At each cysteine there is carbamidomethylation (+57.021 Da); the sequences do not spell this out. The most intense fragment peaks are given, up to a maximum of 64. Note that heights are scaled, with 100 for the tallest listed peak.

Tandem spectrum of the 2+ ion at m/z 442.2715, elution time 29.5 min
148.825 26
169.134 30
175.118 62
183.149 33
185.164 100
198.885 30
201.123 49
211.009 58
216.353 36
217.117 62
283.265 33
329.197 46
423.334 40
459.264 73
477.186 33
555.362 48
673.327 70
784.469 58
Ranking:
1. VGTALLGPR - 98%
Mods: none; Calculated monoisotopic mass: 882.5287 Da; Mass error: -0.3 ppm; Explained intensity: 24%; Bonds covered: 4 of 8; Observed mass: 882.528 Da; Order taken from the database: G2-A4, G7-P8
What each peak is: 175.118 (y1+), 329.197 (y3+), 555.362 (y5+), 784.469 (y8+)

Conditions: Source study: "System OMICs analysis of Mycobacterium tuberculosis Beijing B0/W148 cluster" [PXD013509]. Organism of origin: Mycobacterium tuberculosis. Conditions of this sample: material: cells; medium: Middlebrook 7H9 with OADC; extract: whole-cell lysate, in-gel trypsin digest. The digestion used trypsin. Instrument | Q Exactive.